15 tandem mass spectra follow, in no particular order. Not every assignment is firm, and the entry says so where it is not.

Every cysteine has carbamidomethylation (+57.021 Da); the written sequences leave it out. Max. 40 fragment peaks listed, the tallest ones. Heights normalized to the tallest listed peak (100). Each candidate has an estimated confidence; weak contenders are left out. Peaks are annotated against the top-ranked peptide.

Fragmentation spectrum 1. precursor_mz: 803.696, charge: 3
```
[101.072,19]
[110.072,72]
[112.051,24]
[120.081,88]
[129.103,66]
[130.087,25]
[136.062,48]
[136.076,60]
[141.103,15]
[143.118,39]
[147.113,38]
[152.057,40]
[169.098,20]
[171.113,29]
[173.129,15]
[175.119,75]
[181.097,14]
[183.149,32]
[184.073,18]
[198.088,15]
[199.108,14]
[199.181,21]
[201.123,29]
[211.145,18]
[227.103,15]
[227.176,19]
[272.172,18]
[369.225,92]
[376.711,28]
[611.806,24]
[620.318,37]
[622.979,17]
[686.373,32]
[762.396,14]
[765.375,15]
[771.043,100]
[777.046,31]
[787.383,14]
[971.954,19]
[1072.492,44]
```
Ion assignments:
- y(1) +R, 175.119
- y(2) +P, 272.172
- y(3) +P, 369.225
- b(2) +IS, 201.123
- b(10), 1072.492
- y(7)-H3PO4++, 376.711
- y(11)-H3PO4++, 620.318
- b(18)-H3PO4++, 971.954
- a(2), 173.129
- prec-H3PO4+++, 771.043
- int(GL-CO), 143.118
- int(GL), 171.113
- immonium Q, 101.072
- immonium F, 120.081
Interpretation: ISEDRDGLADQPFDASRS(+79.97)PPR
Match probability: 80%
Alternative assignments: ISEDRDGLADQPFDAS(+79.97)RSPPR (confidence 5%)
Species: Neurospora crassa | Neutral mass: 2408.066 Da

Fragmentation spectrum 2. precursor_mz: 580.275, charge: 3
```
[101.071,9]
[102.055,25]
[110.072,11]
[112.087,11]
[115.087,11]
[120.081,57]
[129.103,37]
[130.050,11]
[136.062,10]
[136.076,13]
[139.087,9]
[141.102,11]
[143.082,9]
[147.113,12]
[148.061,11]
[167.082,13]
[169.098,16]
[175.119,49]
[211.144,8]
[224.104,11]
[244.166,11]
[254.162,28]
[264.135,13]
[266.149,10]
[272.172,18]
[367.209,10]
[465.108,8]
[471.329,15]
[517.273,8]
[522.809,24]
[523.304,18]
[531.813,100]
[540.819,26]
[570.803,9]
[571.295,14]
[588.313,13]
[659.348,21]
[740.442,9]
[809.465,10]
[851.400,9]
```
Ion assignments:
- y(1) +R, 175.119
- y(4) +NVE, 517.273
- y(5) +A, 588.313
- y(6) +A, 659.348
- immonium E, 102.055
- immonium R-NH3, 112.087
Interpretation: RANLSEES(+79.97)LAANVER
Match probability: 55%
Alternative assignments: RANLS(+79.97)EESLAANVER (confidence 35%)
Species: Neurospora crassa | Neutral mass: 1737.803 Da

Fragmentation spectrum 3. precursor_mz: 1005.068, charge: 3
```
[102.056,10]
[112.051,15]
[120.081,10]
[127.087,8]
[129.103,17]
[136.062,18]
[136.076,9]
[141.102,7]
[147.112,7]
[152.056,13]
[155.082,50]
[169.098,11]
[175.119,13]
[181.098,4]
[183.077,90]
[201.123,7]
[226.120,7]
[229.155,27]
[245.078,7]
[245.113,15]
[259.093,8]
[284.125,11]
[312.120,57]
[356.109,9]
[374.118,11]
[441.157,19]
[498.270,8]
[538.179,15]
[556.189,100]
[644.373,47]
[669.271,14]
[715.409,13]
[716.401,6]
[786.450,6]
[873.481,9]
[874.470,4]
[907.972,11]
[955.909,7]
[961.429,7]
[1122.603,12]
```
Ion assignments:
- y(1) +K, 147.112
- y(6), 644.373
- y(7) +A, 715.409
- y(8) +A, 786.450
- y(9) +S, 873.481
- y(1)-H2O, 129.103
- b(2)-H3PO4, 183.077
- b(3)-H3PO4, 312.120
- b(4)-H3PO4, 441.157
- b(5)-H3PO4, 556.189
- b(6)-H3PO4, 669.271
- int(AP-CO), 141.102
- int(AP), 169.098
- int(ED), 245.078
- int(EE), 259.093
- int(EED-H2O), 356.109
- int(EED), 374.118
- int(PTNGK), 498.270
- immonium E, 102.056
- immonium Y, 136.076
Interpretation: (+42.01)-S(+79.97)AEEDLIDYS(+79.97)DDELNNDSAAPTNGKK
Match probability: 60%
Alternative assignments: (+42.01)-S(+79.97)AEEDLIDY(+79.97)SDDELNNDSAAPTNGKK (confidence 20%); (+42.01)-S(+79.97)AEEDLIDYSDDELNNDS(+79.97)AAPTNGKK (confidence 5%)
Species: Neurospora crassa | Neutral mass: 3012.182 Da

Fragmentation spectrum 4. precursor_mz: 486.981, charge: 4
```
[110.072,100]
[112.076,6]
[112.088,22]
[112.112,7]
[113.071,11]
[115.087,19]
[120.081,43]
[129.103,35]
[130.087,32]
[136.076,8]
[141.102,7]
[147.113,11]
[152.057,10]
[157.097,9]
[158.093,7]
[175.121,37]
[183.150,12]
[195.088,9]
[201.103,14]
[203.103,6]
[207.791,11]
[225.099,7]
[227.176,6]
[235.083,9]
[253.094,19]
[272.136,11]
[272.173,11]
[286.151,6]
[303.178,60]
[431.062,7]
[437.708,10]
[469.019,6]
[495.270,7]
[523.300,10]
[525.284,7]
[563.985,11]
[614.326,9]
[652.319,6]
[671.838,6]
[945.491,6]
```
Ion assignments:
- y(1) +R, 175.121
- y(2) +Q, 303.178
- y(5) +PHD, 652.319
- y(9)++, 525.284
- b(2) +TT, 203.103
- y(1)-NH3, 158.093
- y(2)-NH3, 286.151
- immonium H, 110.072
- immonium R-NH3, 112.088
Interpretation: TTDGRS(+79.97)PTAIGRPHDQR
Match probability: 75%
Alternative assignments: TTDGRSPT(+79.97)AIGRPHDQR (confidence 10%)
Species: Neurospora crassa | Neutral mass: 1943.895 Da

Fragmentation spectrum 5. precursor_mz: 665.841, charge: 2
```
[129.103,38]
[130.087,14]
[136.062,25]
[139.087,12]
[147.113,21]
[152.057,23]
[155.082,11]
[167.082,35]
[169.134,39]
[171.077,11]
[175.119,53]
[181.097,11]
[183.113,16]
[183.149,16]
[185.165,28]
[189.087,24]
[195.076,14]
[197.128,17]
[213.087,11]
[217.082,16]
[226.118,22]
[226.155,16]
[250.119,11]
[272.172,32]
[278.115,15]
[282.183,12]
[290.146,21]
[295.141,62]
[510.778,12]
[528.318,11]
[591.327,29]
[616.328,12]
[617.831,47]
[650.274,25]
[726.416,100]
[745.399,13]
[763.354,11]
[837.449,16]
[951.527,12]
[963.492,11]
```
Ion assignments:
- y(1) +K, 147.113
- y(6), 528.318
- y(8) +PT, 726.416
- y(10) +PQ, 951.527
- y(1)-H2O, 129.103
- y(1)-NH3, 130.087
- y(9)-NH3, 837.449
- y(11)-H3PO4++, 510.778
- b(3)-H3PO4, 282.183
- a(2), 185.165
Interpretation: VIS(+79.97)PQPTGGGPLK
Match probability: 90%
Alternative assignments: none in contention
Mods: phosphorylation on S3 | Cleavages seen: 4 of 12 | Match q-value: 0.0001 | Species: Neurospora crassa | Neutral mass: 1329.667 Da

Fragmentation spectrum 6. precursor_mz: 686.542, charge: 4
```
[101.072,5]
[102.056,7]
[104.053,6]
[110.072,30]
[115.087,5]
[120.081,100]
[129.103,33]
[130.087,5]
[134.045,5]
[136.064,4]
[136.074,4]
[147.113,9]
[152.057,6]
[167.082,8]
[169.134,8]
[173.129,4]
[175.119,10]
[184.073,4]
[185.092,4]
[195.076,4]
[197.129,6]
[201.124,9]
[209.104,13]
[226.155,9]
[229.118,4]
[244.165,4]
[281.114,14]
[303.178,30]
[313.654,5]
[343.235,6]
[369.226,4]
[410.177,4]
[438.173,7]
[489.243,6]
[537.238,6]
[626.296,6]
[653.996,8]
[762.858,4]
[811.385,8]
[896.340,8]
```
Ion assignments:
- y(1) +R, 175.119
- y(2) +Q, 303.178
- y(4) +AD, 489.243
- y(5) +H, 626.296
- y(5)++, 313.654
- y(7) +GQ, 811.385
- b(4), 438.173
- b(5) +V, 537.238
- b(8) +EDD, 896.340
- y(14)-H3PO4++, 762.858
- a(4), 410.177
- immonium Q, 101.072
- immonium E, 102.056
- immonium H, 110.072
Interpretation: GDQHVEDDPKSDSELS(+79.97)LGQHADQR
Match probability: 35%
Alternative assignments: GDQHVEDDPKS(+79.97)DSELSLGQHADQR (confidence 25%); GDQHVEDDPKSDS(+79.97)ELSLGQHADQR (confidence 25%)
Species: Neurospora crassa | Neutral mass: 2742.139 Da

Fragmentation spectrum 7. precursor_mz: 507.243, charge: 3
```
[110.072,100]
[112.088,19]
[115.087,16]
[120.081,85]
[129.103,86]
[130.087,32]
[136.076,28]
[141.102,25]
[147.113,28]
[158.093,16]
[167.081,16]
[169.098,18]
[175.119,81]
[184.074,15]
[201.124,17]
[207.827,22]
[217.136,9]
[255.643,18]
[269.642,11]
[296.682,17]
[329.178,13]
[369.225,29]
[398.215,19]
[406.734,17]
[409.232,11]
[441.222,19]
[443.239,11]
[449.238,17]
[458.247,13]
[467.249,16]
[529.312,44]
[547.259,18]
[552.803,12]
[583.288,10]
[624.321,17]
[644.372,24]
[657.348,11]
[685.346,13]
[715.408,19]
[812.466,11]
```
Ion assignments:
- y(1) +R, 175.119
- y(5), 529.312
- y(1)-NH3, 158.093
- b(12)-H3PO4++, 624.321
- immonium H, 110.072
- immonium R-NH3, 112.088
Interpretation: KS(+79.97)SM(+15.99)PNLHPSGIR
Match probability: 35%
Alternative assignments: KSS(+79.97)M(+15.99)PNLHPSGIR (confidence 25%)
Neutral mass: 1518.707 Da

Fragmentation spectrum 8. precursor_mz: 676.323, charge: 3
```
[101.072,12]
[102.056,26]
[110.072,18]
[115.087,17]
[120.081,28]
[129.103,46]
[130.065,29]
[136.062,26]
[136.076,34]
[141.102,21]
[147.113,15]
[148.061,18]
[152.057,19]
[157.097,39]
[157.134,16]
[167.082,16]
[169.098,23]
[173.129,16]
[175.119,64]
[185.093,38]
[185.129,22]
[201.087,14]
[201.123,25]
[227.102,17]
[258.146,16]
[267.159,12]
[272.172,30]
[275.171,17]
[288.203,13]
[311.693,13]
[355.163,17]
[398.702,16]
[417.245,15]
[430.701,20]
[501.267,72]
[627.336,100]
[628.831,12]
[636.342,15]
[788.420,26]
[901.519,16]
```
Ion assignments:
- y(1) +K, 147.113
- y(2) +Q, 275.171
- y(4) +PE, 501.267
- y(7) +SSL, 788.420
- y(1)-H2O, 129.103
- y(2)-NH3, 258.146
- b(2)-H3PO4, 167.082
- b(8)-H3PO4++, 430.701
- int(PEQ), 355.163
- immonium Q, 101.072
- immonium E, 102.056
- immonium Y, 136.076
Interpretation: S(+79.97)PYKAPSM(+15.99)PALSSLPEQK
Match probability: 50%
Alternative assignments: SPYKAPS(+79.97)M(+15.99)PALSSLPEQK (confidence 40%)
Species: Neurospora crassa | Neutral mass: 2025.947 Da

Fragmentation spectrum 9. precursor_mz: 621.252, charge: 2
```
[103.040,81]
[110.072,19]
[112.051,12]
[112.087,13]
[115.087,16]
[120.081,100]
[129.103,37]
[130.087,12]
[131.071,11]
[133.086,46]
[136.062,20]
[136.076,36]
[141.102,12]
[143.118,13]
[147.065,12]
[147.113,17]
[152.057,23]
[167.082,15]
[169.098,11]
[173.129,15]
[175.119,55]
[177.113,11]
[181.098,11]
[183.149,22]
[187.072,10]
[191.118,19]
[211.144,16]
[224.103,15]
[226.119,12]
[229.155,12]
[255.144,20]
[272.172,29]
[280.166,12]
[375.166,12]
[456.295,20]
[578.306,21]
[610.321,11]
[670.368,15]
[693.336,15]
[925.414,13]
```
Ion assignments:
- y(1) +R, 175.119
- y(5), 578.306
- y(6) +D, 693.336
- y(8)-H3PO4, 925.414
- a(2), 191.118
- immonium R-NH3, 112.087
- immonium F, 120.081
- immonium Y, 136.076
Interpretation: FAS(+79.97)YDNAAFR
Match probability: 90%
Alternative assignments: none in contention
Mods: phosphorylation on S3 | Cleavages seen: 3 of 9 | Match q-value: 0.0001 | Species: Neurospora crassa | Neutral mass: 1240.489 Da

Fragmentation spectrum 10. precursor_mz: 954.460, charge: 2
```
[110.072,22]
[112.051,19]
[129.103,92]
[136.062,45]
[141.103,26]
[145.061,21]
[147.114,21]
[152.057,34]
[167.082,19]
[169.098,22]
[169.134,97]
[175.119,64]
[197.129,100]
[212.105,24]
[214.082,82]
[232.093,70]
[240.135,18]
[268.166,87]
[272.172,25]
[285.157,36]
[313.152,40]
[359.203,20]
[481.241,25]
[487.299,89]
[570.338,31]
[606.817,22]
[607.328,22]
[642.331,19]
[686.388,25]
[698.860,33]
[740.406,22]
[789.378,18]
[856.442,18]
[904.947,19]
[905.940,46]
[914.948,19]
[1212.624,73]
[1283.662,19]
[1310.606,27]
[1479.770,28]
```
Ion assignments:
- y(1) +K, 147.114
- y(4) +PSR, 487.299
- y(11), 1310.606
- y(14)++ +PVA, 789.378
- b(2) +SG, 145.061
- b(3) +S, 232.093
- y(1)-H2O, 129.103
- y(5)-H3PO4, 570.338
- y(11)-H3PO4, 1212.624
- y(11)-H3PO4++, 606.817
- y(12)-H3PO4, 1283.662
- y(12)-H3PO4++, 642.331
- y(14)-H3PO4, 1479.770
- y(14)-H3PO4++, 740.406
- b(3)-H2O, 214.082
- b(4)-H2O, 313.152
- int(PVA), 268.166
Interpretation: SGSVPVAPELTSDT(+79.97)PSRK
Match probability: 85%
Alternative assignments: none in contention
Mods: phosphorylation on T14 | Cleavages seen: 6 of 17 | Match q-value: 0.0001 | Species: Neurospora crassa | Neutral mass: 1906.905 Da

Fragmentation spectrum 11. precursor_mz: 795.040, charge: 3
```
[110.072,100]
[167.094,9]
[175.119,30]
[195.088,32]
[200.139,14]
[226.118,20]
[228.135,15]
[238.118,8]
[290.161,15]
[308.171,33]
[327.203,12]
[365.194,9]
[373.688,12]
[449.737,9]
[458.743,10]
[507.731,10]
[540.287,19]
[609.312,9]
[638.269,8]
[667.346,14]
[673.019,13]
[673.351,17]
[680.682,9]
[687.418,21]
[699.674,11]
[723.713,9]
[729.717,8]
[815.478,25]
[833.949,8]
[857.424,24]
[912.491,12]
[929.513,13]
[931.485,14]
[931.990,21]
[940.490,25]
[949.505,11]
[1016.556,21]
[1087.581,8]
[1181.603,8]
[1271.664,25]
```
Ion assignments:
- y(1) +R, 175.119
- y(6), 687.418
- y(8) +GA, 815.478
- y(9) +N, 929.513
- y(10) +S, 1016.556
- y(11) +A, 1087.581
- y(13) +PS, 1271.664
- b(3) +LGH, 308.171
- b(4) +G, 365.194
- y(9)-NH3, 912.491
- y(17)-H3PO4++, 833.949
- b(3)-H2O, 290.161
- b(10)-H3PO4++, 507.731
- int(GH-CO), 167.094
- int(GH), 195.088
- immonium H, 110.072
Interpretation: LGHGSS(+79.97)LRGS(+79.97)PSASNGAGQTLLR
Match probability: 55%
Alternative assignments: LGHGS(+79.97)SLRGS(+79.97)PSASNGAGQTLLR (confidence 30%)
Species: Neurospora crassa | Neutral mass: 2382.098 Da

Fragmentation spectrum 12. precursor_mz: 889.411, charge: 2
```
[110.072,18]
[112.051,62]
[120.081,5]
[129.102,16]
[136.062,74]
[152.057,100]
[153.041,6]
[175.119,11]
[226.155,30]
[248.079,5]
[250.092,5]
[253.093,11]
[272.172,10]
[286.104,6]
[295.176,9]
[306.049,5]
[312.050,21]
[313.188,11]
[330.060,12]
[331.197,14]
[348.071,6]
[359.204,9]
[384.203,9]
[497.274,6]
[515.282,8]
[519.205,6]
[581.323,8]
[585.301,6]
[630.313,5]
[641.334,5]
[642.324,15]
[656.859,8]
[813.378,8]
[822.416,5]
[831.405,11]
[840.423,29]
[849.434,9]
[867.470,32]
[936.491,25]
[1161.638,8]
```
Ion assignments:
- y(1) +R, 175.119
- y(2) +P, 272.172
- y(3) +S, 359.204
- y(5) +PE, 585.301
- y(6) +G, 642.324
- y(8) +PK, 867.470
- y(11)++ +PKS(+79.97), 630.313
- b(5), 519.205
- y(9)-H3PO4, 936.491
- y(11)-H3PO4, 1161.638
- y(11)-H3PO4++, 581.323
- b(3)-H2O, 286.104
- b(8)-H3PO4, 813.378
- prec-H3PO4++, 840.423
- int(SPK-H2O), 295.176
- int(SPK), 313.188
Interpretation: (+42.01)-SSSQSPKS(+79.97)PKGPESPR
Match probability: 99%
Alternative assignments: none in contention
Mods: acetylation on the N-terminus and phosphorylation on S8 | Cleavages seen: 7 of 15 | Species: Neurospora crassa | Neutral mass: 1776.807 Da

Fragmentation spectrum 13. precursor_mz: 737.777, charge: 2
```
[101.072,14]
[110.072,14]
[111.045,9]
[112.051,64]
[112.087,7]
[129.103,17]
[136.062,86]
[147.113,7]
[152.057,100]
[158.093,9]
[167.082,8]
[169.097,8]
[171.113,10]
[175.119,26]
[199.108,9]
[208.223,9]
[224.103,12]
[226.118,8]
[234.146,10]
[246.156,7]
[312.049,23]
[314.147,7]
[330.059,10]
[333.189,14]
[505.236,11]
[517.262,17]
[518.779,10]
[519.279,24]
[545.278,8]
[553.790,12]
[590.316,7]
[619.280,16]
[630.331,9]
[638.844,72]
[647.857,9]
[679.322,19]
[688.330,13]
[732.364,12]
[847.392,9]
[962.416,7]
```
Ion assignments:
- y(1) +R, 175.119
- y(3) +AS, 333.189
- y(5) +GD, 505.236
- y(6) +N, 619.280
- y(7) +L, 732.364
- y(8) +D, 847.392
- y(9) +D, 962.416
- b(2) +TP, 199.108
- y(1)-NH3, 158.093
- a(2), 171.113
- immonium R-NH3, 112.087
Interpretation: TPS(+79.97)M(+15.99)DDLNGDASR
Match probability: 75%
Alternative assignments: T(+79.97)PSM(+15.99)DDLNGDASR (confidence 20%)
Species: Neurospora crassa | Neutral mass: 1473.539 Da

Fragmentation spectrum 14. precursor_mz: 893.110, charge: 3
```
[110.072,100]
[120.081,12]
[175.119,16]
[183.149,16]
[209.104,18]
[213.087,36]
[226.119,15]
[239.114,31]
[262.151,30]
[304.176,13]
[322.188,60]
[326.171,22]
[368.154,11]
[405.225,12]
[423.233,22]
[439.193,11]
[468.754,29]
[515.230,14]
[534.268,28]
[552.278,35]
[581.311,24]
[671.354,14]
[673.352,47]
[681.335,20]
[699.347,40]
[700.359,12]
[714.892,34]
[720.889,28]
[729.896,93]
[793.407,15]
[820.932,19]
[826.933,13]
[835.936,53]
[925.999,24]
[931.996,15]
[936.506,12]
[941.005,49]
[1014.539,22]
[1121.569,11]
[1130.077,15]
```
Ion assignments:
- y(1) +R, 175.119
- y(2) +S, 262.151
- b(3) +IAH, 322.188
- b(4) +T, 423.233
- b(5) +E, 552.278
- b(6) +F, 699.347
- b(10), 1121.569
- y(6)-H3PO4, 671.354
- y(9)-H3PO4, 936.506
- y(9)-H3PO4++, 468.754
- y(11)-H3PO4++, 581.311
- y(13)-H3PO4++, 673.352
- y(14)-H3PO4++, 729.896
- y(16)-H3PO4++, 835.936
- y(18)-H3PO4++, 941.005
- y(19)-H3PO4++, 1014.539
- b(3)-H2O, 304.176
- b(4)-H2O, 405.225
- b(5)-H2O, 534.268
- b(6)-H2O, 681.335
- int(AH), 209.104
- int(PD), 213.087
- int(PQ), 226.119
- int(HT), 239.114
- int(IPD), 326.171
- int(HTE), 368.154
- int(AHTE), 439.193
- immonium H, 110.072
- immonium F, 120.081
Interpretation: IAHTEFPIPDIPSPQPPARPSS(+79.97)SR
Match probability: 60%
Alternative assignments: IAHTEFPIPDIPSPQPPARPS(+79.97)SSR (confidence 30%); IAHTEFPIPDIPSPQPPARPSSS(+79.97)R (confidence 10%)
Species: Neurospora crassa | Neutral mass: 2676.308 Da

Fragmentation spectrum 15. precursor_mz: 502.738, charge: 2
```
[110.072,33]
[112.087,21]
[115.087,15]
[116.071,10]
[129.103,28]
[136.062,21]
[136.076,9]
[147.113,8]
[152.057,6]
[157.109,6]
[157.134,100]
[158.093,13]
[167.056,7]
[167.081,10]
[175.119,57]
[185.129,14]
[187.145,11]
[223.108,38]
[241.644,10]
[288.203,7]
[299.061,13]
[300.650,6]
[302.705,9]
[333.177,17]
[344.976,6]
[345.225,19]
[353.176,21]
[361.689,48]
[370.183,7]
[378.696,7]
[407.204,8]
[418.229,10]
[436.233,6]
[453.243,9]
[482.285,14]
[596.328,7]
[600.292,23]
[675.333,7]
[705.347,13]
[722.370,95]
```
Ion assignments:
- y(1) +R, 175.119
- y(2) +L, 288.203
- y(3) +G, 345.225
- y(4) +H, 482.285
- y(4)++, 241.644
- y(5) +N, 596.328
- b(2) +AI, 185.129
- y(1)-H2O, 157.109
- y(1)-NH3, 158.093
- y(6)-H3PO4++, 333.177
- y(7)-H3PO4, 722.370
- y(7)-H3PO4++, 361.689
- y(8)-H3PO4++, 418.229
- a(2), 157.134
- immonium H, 110.072
- immonium R-NH3, 112.087
Interpretation: AIGS(+79.97)NHGLR
Match probability: 99%
Alternative assignments: none in contention
Mods: phosphorylation on S4 | Cleavages seen: 6 of 8 | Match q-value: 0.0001 | Species: Neurospora crassa | Neutral mass: 1003.461 Da

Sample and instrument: The sample was taken from Neurospora crassa. Proteolytic enzyme: trypsin. The spectra were recorded on Q Exactive.